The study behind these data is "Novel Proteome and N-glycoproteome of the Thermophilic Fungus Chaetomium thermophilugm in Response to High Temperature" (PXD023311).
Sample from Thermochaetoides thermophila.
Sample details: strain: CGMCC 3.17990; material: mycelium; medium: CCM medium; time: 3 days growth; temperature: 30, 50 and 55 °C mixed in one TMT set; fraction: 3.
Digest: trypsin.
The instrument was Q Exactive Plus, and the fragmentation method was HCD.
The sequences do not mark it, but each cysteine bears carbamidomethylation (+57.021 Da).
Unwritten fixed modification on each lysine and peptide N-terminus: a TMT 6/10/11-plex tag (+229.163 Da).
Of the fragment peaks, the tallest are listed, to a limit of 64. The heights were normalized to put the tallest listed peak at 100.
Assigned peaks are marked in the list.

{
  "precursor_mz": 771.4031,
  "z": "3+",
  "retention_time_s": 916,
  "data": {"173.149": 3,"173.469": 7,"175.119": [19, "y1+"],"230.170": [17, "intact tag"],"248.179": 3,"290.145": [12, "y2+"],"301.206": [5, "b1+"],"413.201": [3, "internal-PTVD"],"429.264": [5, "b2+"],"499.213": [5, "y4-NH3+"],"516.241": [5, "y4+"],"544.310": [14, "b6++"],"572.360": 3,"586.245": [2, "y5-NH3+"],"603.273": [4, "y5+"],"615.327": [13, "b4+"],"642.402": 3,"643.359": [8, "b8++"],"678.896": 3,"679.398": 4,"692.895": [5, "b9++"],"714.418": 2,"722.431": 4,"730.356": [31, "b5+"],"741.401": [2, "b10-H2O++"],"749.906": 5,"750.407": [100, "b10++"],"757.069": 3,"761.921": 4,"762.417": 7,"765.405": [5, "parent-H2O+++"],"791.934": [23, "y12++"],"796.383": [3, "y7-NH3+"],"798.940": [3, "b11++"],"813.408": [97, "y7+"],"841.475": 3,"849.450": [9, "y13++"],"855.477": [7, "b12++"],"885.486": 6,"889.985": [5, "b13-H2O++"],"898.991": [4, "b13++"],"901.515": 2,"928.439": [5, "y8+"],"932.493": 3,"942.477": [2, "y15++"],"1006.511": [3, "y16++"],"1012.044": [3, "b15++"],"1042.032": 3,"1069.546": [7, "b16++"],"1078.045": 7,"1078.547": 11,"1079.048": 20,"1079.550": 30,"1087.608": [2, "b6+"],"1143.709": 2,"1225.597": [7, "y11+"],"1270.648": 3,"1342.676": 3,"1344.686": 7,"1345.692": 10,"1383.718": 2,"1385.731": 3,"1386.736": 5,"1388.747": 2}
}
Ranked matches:
  AQADDKPTVDPISPEDR (confidence 90%)
Modified residues: only the fixed ones
Calculated mass: 2311.2061 Da
Intensity explained: 72%
Bond coverage: 13 of 16
Species: Chaetomium thermophilum
Measured neutral mass: 2311.187 Da
Residues the ladder does not order: A3-D4, P7-T8, P14-E15